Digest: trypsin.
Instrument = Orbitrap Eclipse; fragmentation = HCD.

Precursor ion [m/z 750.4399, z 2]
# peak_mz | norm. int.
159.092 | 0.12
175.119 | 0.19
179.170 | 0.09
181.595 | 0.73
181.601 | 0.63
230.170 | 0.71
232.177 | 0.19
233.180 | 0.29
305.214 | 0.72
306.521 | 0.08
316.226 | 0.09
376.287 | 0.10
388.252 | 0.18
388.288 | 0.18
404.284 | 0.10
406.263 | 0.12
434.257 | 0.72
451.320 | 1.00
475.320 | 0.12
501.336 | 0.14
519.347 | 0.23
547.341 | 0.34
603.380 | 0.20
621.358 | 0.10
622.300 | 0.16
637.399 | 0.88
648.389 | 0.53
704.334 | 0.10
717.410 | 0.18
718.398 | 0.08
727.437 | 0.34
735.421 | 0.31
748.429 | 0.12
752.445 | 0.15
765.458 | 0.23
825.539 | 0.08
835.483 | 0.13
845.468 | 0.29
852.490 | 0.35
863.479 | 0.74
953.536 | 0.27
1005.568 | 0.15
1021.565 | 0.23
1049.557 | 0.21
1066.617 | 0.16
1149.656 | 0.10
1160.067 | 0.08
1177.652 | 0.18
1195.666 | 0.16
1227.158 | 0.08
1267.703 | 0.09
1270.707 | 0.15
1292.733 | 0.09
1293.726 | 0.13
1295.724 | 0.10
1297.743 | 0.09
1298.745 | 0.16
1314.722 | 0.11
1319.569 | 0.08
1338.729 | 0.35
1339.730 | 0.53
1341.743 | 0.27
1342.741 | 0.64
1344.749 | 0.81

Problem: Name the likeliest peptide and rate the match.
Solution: [+304.2071]-T[+27.9949]ITSQWK[+304.2071]
Certainty: fairly confident, 85%
Could also be: [+304.2071]-TIT[+27.9949]SQWK[+304.2071] - doubtful, 5%
Too few site-determining ions to place the modification firmly.

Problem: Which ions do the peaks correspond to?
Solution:
- y1 +K[+304.2071], 451.320
- y2 +W, 637.399
- y3 +Q, 765.458
- y4 +S, 852.490
- y5 +T, 953.536
- y6 +I, 1066.617
- b1 +[+304.2071]-T[+27.9949], 434.257
- b2 +I, 547.341
- b3 +T, 648.389
- b4 +S, 735.421
- b5 +Q, 863.479
- b6 +W, 1049.557
- y3-NH3, 748.429
- b4-H2O, 717.410
- b5-H2O, 845.468
- a1, 406.263
- a2, 519.347
- a5, 835.483
- a6, 1021.565
- immonium W, 159.092
- tag ion, 305.214

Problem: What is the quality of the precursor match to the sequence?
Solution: Error +0.8 ppm vs. calculated m/z 750.4393.

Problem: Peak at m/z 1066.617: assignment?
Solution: The m/z 1066.617 peak is y6, meaning the last 6 residues (ITSQWK), charge 1+.